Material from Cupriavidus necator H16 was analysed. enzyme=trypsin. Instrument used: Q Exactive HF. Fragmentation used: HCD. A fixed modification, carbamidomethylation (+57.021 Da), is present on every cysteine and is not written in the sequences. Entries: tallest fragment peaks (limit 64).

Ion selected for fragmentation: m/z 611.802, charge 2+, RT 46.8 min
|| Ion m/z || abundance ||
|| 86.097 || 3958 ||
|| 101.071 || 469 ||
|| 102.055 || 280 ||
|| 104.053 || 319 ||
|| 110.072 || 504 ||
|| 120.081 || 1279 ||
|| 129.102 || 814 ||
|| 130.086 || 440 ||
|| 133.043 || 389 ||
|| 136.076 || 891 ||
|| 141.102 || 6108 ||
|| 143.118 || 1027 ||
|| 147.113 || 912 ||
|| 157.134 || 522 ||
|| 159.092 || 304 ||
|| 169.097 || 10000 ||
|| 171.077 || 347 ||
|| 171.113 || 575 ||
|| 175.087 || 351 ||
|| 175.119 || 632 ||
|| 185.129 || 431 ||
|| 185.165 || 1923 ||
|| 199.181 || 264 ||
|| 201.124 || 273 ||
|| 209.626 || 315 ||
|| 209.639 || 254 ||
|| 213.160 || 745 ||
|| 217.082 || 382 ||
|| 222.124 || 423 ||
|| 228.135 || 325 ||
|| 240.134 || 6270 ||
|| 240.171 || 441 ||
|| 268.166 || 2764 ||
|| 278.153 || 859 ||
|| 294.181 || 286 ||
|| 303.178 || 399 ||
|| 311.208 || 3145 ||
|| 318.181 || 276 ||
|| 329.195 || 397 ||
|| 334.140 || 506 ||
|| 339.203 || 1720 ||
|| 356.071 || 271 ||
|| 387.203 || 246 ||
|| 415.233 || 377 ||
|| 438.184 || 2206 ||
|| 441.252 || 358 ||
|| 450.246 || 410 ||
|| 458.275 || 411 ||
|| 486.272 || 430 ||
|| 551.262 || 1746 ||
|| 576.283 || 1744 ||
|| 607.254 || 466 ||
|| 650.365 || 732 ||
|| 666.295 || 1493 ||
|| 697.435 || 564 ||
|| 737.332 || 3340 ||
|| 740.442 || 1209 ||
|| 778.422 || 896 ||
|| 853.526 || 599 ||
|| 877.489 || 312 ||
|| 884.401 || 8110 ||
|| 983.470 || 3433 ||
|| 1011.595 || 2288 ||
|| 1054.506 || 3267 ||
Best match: APAVFADLCMK
Est. probability: 99%
Other contenders: none close
Chemical formula: C54H87N13O15S2
Theoretical neutral mass: 1221.5886 Da
Matched intensity: 76%
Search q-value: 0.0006
Protein's organism: Cupriavidus necator
Neutral mass: 1221.589 Da
Residues whose order the peaks leave open: D7-L8
Ion assignments: b(2) at 169.097 | y(7) at 884.401 | b(3) at 240.134 | a(2) at 141.102 | imm L/I at 86.097 | y(8) at 983.470 | y(6) at 737.332 | y(9) at 1054.506 | a(4) at 311.208 | int. PAV at 268.166 | y(3) at 438.184 | y(10)++ at 576.283 | b(4) at 339.203 | y(5) at 666.295 | imm F at 120.081 | int. AV-CO at 143.118 | y(1) at 147.113 | y(2) at 278.153 | y(1)-H2O at 129.102 | int. AV at 171.113 | int. FAD at 334.140 | y(1)-NH3 at 130.086 | b(5) at 486.272 | b(3)-H2O at 222.124 | a(5) at 458.275 | imm C(cam) at 133.043 | int. PAVF at 415.233 | imm M at 104.053 | int. AVF at 318.181